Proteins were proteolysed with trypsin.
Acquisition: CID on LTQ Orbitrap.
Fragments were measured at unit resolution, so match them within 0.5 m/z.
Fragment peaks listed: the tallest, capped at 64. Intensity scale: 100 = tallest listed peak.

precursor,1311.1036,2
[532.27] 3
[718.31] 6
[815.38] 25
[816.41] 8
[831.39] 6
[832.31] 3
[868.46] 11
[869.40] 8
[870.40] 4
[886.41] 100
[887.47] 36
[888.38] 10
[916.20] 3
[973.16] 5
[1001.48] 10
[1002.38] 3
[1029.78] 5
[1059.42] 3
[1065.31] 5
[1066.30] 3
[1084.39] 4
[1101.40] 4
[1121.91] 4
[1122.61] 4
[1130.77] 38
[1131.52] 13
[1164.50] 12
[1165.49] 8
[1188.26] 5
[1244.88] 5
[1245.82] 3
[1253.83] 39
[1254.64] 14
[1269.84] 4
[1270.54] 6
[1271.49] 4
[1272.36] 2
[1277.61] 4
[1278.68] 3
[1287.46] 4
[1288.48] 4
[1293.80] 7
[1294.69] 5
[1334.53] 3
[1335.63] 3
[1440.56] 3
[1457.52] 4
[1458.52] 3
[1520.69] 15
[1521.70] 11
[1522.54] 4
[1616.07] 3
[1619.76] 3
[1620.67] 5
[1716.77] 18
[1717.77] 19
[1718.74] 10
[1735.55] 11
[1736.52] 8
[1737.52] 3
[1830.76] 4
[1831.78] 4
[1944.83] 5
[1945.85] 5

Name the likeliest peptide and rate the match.
  DMDMAINNPVWGLYDAPWKNDR: 0.99

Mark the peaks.
532.27 y4, 718.31 y5, 815.38 y6, 816.41 y6 iso1, 868.46 y7-H2O, 886.41 y7, 887.47 y7 iso1, 973.16 y16++, 1001.48 y8, 1002.38 b9, 1084.39 b10-NH3, 1101.40 b10, 1130.77 y19++, 1164.50 y9, 1165.49 y9 iso1, 1188.26 y20++, 1253.83 y21++, 1270.54 b11-NH3, 1271.49 b11-NH3 iso1, 1277.61 y10, 1278.68 y10 iso1, 1287.46 b11, 1288.48 b11 iso1, 1334.53 y11, 1335.63 y11 iso1, 1440.56 b13-NH3, 1457.52 b13, 1458.52 b13 iso1, 1520.69 y12, 1521.70 y12 iso1, 1619.76 y13, 1620.67 b14, 1716.77 y14, 1717.77 y14 iso1, 1735.55 b15, 1736.52 b15 iso1, 1830.76 y15, 1831.78 y15 iso1, 1944.83 y16, 1945.85 y16 iso1